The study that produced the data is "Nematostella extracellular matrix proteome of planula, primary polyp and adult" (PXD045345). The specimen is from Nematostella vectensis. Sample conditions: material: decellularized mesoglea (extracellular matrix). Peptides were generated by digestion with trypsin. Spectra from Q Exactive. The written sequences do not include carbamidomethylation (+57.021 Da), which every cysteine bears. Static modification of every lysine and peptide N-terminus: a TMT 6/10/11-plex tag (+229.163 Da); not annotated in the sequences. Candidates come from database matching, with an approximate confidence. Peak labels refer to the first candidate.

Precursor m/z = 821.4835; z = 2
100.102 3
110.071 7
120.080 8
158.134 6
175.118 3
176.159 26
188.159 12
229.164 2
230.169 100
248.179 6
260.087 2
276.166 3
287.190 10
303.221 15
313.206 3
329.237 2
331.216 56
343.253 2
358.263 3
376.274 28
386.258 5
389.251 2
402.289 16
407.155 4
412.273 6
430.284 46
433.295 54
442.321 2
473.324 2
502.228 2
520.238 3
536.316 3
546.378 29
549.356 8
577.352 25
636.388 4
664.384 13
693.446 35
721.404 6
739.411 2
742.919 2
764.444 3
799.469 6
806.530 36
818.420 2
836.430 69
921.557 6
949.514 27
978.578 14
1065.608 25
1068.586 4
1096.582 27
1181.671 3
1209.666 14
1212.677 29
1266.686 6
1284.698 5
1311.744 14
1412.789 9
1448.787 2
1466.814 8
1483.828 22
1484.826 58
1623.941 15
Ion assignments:
m/z 376.274: y1
m/z 433.295: y2
m/z 546.378: y3
m/z 693.446: y4
m/z 806.530: y5
m/z 921.557: y6
m/z 978.578: y7
m/z 1065.608: y8
m/z 1212.677: y9
m/z 1311.744: y10
m/z 331.216: b1
m/z 430.284: b2
m/z 577.352: b3
m/z 664.384: b4
m/z 721.404: b5
m/z 836.430: b6
m/z 949.514: b7
m/z 1096.582: b8
m/z 1209.666: b9
m/z 1266.686: b10
m/z 358.263: y1-H2O
m/z 412.273: b2-H2O
m/z 818.420: b6-H2O
m/z 303.221: a1
m/z 402.289: a2
m/z 549.356: a3
m/z 636.388: a4
m/z 1068.586: a8
m/z 1181.671: a9
m/z 260.087: int. SGD
m/z 407.155: int. FSGD
m/z 120.080: imm(F)
m/z 230.169: cleaved tag
Ranking:
1. TVFSGDIFLGK | almost certain
Calculated monoisotopic mass: 1640.9543 Da | Mass error: -1.2 ppm | Intensity explained: 76% | Precursor neutral mass: 1640.952 Da